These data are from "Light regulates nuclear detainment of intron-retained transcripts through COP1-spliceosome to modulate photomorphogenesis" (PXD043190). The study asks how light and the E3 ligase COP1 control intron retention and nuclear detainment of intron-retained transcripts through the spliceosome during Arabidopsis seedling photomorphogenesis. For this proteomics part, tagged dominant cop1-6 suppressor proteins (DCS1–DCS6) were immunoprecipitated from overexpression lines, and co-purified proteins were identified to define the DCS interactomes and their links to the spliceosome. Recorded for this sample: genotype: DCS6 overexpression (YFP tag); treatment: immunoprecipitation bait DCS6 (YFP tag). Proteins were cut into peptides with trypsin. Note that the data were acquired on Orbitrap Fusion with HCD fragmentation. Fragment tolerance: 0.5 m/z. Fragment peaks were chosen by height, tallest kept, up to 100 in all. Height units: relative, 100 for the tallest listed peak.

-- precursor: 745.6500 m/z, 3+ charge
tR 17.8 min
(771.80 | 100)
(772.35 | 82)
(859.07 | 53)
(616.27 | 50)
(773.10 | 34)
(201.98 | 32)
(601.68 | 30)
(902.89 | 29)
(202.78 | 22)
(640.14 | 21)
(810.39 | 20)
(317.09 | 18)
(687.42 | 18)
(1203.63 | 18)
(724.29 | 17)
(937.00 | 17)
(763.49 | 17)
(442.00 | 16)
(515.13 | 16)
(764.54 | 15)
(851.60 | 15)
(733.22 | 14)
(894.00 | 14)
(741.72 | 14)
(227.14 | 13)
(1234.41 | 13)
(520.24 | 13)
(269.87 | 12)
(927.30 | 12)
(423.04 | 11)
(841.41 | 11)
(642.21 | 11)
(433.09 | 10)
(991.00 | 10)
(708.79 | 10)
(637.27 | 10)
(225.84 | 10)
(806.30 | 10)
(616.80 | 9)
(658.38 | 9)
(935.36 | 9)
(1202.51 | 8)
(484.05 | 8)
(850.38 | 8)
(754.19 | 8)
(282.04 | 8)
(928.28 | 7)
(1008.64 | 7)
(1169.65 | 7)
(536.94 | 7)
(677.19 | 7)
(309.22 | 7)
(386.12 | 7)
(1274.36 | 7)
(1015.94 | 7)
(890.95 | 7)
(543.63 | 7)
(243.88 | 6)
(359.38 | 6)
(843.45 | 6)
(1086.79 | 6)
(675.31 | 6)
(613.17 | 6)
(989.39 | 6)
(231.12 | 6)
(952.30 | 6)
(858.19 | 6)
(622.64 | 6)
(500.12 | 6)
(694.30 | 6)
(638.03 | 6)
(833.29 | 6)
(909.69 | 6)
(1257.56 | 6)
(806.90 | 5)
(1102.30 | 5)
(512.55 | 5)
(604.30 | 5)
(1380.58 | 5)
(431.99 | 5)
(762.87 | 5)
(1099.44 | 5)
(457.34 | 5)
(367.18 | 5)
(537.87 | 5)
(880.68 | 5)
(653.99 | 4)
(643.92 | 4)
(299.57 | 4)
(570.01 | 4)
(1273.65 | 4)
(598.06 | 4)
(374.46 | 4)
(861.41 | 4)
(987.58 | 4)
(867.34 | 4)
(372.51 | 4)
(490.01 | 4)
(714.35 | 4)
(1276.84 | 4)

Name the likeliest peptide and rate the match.
SNDDSSSPGDASQENKPSNGNK
Confidence: confident

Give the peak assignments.
201.98 b2, 317.09 b3, 515.13 y15³⁺, 601.68 y11²⁺, 616.27 y6, 637.27 y12²⁺, 771.80 y15²⁺, 773.10 b8-NH3, 806.30 y16-H2O²⁺, 810.39 b16²⁺, 841.41 y8-NH3, 859.07 y17²⁺ or b17²⁺, 987.58 y9, 1202.51 y11, 1273.65 y12

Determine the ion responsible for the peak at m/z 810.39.
For m/z 810.39, the assignment is b16²⁺: the first 16 residues (SNDDSSSPGDASQENK), charge 2+.